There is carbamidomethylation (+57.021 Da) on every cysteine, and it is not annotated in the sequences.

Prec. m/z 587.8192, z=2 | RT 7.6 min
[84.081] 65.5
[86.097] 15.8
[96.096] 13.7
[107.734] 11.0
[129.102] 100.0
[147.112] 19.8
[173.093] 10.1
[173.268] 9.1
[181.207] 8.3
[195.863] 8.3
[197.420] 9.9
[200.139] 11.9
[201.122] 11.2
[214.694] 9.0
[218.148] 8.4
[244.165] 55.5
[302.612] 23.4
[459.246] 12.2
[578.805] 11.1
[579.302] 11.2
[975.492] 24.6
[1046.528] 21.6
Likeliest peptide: KATSIEETAPK
P(correct): 90%
Monoisotopic mass: 1173.6241 Da
Backbone bonds with an ion: 4 of 10
Protein's organism: Aspergillus brasiliensis
Neutral mass: 1173.624 Da
Stretches of unproven order: T3-A9
Ions assigned: K-NH3 immonium 84.081; L/I immonium 86.097; y1-H2O 129.102; y1 147.112; b2 200.139; y2 244.165; precursor-H2O^2+ 578.805; precursor-NH3^2+ 579.302; y9 975.492; y10 1046.528

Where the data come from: Sample source (organism): Aspergillus brasiliensis CBS 101740. Peptides were produced with trypsin as the protease. MS used: Q Exactive HF.